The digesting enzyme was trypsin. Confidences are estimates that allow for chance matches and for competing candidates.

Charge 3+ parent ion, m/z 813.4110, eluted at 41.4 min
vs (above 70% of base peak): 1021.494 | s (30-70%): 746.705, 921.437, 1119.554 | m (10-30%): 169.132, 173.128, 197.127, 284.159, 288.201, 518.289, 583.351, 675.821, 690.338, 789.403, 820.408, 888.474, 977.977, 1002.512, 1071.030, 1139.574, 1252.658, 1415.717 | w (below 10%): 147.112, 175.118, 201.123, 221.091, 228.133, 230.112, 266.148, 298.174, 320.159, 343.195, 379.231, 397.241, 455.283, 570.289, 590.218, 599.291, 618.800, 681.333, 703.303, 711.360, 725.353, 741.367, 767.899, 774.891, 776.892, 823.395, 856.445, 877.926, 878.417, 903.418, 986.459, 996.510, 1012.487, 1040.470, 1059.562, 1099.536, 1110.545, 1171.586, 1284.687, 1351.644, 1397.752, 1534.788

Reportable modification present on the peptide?
No modification to report.

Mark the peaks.
y1 175.118, y2 288.201, y4 518.289, y6 690.338, y7 789.403, y8 888.474, y9 1002.512, y10 1139.574, y10(2+) 570.289, y11 1252.658, y12 1415.717, y13(2+) 776.892, y14(2+) 820.408, y15(2+) 877.926, y16(2+) 921.437, y17(2+) 977.977, y18(2+) 1021.494, y19(2+) 1071.030, y20(2+) 1119.554, y20(3+) 746.705, b2 201.123, b3 298.174, b4 397.241, y18-H2O(2+) 1012.487, y20-H2O(2+) 1110.545, b4-H2O 379.231, a2 173.128, PV-CO internal 169.132, PV internal 197.127, PVS-H2O internal 266.148, PVS internal 284.159

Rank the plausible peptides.
SLPVSLSDSHYLHNVVGDTEIR
Confidence: high, 99%
Probable second peptide in the scan: TQILTDVASDPTLPR, charge 2, m/z 813.94; its peaks: b2 230.112, b3 343.195, y5 583.351, y8 856.445, y11 1171.586, y13 1397.752